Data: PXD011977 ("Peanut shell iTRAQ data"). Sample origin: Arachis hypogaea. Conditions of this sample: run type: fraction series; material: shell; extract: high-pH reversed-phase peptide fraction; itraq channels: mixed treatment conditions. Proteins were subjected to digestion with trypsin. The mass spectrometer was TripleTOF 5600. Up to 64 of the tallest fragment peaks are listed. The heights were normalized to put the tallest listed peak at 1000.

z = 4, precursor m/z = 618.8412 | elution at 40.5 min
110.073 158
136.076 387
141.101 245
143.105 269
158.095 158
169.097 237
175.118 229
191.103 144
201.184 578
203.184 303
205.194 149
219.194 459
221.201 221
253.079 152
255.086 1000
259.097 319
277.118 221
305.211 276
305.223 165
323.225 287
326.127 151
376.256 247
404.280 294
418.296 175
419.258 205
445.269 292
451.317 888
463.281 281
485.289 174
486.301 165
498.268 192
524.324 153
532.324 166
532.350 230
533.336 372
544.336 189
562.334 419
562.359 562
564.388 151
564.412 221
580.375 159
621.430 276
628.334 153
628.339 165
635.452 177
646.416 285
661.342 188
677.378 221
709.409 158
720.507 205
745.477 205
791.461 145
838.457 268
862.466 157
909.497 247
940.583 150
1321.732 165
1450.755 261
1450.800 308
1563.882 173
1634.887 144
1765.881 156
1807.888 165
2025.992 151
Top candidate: (itraq8)-ASVFEAIEEEDRVIEK(itraq8), probability 99%
PTMs: an iTRAQ 8-plex tag on the N-terminus and an iTRAQ 8-plex tag on K16 | Mass error: -0.5 ppm | Bond coverage: 10 of 15 | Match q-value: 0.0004
Explained peaks: {"451.317": "y1", "532.324": "y6^2", "1321.732": "y8", "1450.755": "y9", "1563.882": "y10", "1634.887": "y11", "376.256": "b1", "463.281": "b2", "562.359": "b3", "709.409": "b4", "838.457": "b5", "909.497": "b6", "445.269": "b2-H2O", "544.336": "b3-H2O", "305.211": "cleaved tag"}